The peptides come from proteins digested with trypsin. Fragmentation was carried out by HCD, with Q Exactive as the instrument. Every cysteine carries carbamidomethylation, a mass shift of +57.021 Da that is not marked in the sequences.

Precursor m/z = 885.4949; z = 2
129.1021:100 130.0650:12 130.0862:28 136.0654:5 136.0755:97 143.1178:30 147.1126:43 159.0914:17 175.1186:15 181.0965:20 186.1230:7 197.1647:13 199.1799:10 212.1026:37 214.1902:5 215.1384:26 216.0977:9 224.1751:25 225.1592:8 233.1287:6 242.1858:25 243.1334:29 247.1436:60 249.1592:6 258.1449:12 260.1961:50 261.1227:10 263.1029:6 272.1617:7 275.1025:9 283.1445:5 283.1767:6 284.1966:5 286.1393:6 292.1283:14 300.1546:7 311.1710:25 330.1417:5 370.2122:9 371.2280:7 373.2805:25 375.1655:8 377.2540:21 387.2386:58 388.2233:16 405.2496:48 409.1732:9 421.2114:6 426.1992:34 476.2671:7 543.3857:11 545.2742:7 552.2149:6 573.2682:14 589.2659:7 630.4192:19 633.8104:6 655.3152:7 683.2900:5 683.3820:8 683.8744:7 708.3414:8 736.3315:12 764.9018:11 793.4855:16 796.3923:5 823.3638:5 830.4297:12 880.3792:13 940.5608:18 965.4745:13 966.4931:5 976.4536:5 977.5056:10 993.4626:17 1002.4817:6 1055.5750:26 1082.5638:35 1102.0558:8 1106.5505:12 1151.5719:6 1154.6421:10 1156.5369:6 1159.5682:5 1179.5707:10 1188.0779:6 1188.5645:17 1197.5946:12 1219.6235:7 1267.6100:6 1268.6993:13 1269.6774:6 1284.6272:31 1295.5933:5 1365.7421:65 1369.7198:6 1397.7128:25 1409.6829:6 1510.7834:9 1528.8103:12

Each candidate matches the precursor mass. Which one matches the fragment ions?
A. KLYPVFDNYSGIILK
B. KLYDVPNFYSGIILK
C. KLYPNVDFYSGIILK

KLYPNVDFYSGIILK, listed as C. The matched b and y ions number 17 for A, 18 for B and 21 for C.

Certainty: confident
Labelled peaks:
129.1021: y1-18
130.0862: y1-17
136.0755: Imm-Y
147.1126: y1
212.1026: internal PN
214.1902: a2
224.1751: b2-18
225.1592: b2-17
233.1287: internal YP-28
242.1858: b2
258.1449: internal SGI
260.1961: y2
261.1227: internal YP
263.1029: internal DF
284.1966: internal GII
311.1710: internal PNV
371.2280: internal SGII
373.2805: y3
375.1655: internal YPN
377.2540: a3
387.2386: b3-18
388.2233: b3-17
405.2496: b3
426.1992: internal PNVD
543.3857: y5
573.2682: internal PNVDF
630.4192: y6
633.8104: b11-18(2+)
683.3820: y12(2+)
736.3315: internal PNVDFY
764.9018: y13(2+)
793.4855: y7
830.4297: b7
940.5608: y8
977.5056: b8
1055.5750: y9
1154.6421: y10
1267.6100: b11-17
1268.6993: y11
1284.6272: b11
1365.7421: y12
1369.7198: a12
1397.7128: b12
1510.7834: b13
1528.8103: y13